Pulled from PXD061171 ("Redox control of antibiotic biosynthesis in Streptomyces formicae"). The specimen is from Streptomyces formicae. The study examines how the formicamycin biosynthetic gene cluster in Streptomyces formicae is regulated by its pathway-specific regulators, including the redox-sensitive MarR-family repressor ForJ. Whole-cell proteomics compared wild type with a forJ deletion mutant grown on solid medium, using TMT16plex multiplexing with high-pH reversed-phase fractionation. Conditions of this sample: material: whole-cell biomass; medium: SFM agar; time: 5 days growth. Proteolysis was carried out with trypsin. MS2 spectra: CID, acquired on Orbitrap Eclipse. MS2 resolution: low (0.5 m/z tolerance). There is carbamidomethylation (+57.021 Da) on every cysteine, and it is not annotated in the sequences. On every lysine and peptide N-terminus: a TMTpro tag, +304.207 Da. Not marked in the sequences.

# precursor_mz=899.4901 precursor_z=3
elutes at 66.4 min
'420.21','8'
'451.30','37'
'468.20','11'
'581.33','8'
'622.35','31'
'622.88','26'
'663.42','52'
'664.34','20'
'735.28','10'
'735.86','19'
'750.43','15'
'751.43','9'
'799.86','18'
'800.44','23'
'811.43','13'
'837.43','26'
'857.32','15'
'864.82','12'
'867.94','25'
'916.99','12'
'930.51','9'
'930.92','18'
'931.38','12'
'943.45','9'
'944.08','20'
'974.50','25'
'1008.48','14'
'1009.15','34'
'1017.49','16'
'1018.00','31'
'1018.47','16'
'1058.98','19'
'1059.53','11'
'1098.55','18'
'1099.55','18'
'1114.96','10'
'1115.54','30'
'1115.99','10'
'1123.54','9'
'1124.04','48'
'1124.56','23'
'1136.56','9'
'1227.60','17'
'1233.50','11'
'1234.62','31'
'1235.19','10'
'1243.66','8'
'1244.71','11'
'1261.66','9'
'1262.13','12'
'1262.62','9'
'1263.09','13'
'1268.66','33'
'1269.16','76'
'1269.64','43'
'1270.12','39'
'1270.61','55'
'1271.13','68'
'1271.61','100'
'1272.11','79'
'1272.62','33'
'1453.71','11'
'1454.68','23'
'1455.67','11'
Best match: YLTEKPEEGGFSSPDK
Confidence in the match: 0.99
Lower-ranked matches: none
Modifications: only the fixed ones | Chemical formula: C103[13C]21H193N21[15N]6O38 | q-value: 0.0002 | From protein: Nucleoside ABC transporter, periplasmic nucleoside-binding protein (KY5_5017, A0A291QF21)
Identified fragments: {"451.30": "y1", "663.42": "y3", "750.43": "y4", "837.43": "y5", "1098.55": "y8", "1227.60": "y9", "1453.71": "y11", "943.45": "y12(2+)", "1058.98": "y14(2+)", "468.20": "b1", "581.33": "b2", "811.43": "b4", "1243.66": "b5", "622.35": "b5(2+)", "800.44": "b8(2+)", "857.32": "b10(2+)", "930.92": "b11(2+)", "974.50": "b12(2+)", "1018.00": "b13(2+)", "1124.04": "b15(2+)", "1008.48": "y13(2+) or b13-H2O(2+)", "751.43": "y4 M+1"}